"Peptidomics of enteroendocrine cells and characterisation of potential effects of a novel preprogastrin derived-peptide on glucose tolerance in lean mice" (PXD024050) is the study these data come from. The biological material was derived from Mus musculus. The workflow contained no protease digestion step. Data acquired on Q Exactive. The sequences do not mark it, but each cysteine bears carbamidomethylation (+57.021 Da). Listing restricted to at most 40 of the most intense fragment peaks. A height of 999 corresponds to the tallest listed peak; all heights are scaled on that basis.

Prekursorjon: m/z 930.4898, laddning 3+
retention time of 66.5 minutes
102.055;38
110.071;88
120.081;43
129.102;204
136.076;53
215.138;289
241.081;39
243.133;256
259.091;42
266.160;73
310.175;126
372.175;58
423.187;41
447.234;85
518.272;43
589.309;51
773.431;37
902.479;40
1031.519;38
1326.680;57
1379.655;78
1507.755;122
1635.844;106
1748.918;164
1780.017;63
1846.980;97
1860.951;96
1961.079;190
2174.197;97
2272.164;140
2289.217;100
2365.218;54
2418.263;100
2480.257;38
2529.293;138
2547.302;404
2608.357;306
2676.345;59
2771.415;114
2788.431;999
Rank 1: LEEEDNVLVLKKSNFEEALAAHKY (fairly high, 90%)
Theoretical neutral mass: 2788.4283 Da
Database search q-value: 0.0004
Order taken from the database: N6-V7, L8-V9, S13-F15, A18-L19
Explained peaks:
102.055  immonium E
110.071  immonium H
120.081  immonium F
136.076  immonium Y
215.138  a2+
241.081  int. EE-H2O
243.133  b2+
259.091  int. EE
266.160  int. HK
310.175  y2+
372.175  b3+
447.234  y3+
518.272  y4+
589.309  y5+
773.431  y7+
902.479  y8+
1031.519  y9+
1379.655  y12+
1507.755  y13+
1635.844  y14+
1748.918  y15+
1961.079  y17+
2174.197  y19+
2272.164  b20+
2289.217  y20+
2418.263  y21+
2480.257  b22+
2529.293  y22-H2O+
2547.302  y22+
2608.357  b23+
2676.345  y23+